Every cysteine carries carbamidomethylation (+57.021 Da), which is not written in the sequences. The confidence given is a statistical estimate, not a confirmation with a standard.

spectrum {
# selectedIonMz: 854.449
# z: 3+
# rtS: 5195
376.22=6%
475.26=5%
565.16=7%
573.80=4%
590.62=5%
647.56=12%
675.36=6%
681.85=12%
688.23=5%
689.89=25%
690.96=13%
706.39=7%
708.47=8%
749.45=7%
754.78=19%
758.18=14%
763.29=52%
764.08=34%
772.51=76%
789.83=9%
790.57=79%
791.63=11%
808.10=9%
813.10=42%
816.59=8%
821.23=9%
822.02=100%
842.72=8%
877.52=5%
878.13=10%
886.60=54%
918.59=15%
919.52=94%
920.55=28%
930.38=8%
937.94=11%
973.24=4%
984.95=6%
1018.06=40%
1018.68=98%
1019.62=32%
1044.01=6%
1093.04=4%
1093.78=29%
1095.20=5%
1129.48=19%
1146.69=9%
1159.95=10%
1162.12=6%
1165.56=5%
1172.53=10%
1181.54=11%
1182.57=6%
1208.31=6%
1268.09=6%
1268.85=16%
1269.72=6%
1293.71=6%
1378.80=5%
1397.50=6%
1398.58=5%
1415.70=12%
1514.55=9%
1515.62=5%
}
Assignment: TAFLEEVQRIDQNLNWQKSNK (confidence 80%)
Peak annotations: 688.23 y11^2, 790.57 y6, 791.63 y6 isotope, 886.60 y14^2 or b15^2, 918.59 b8, 1044.01 b17^2, 1208.31 b20^2

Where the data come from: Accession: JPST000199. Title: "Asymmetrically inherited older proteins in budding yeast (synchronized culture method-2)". organism=Saccharomyces cerevisiae. Experimental condition: run type: fraction series; material: mother cells; time: one synchronized cell cycle from virgin G1 cells; fraction: 2. Protease for the digest: trypsin. Measured on LTQ Orbitrap. Low-resolution MS/MS; allow 0.5 m/z on fragment masses.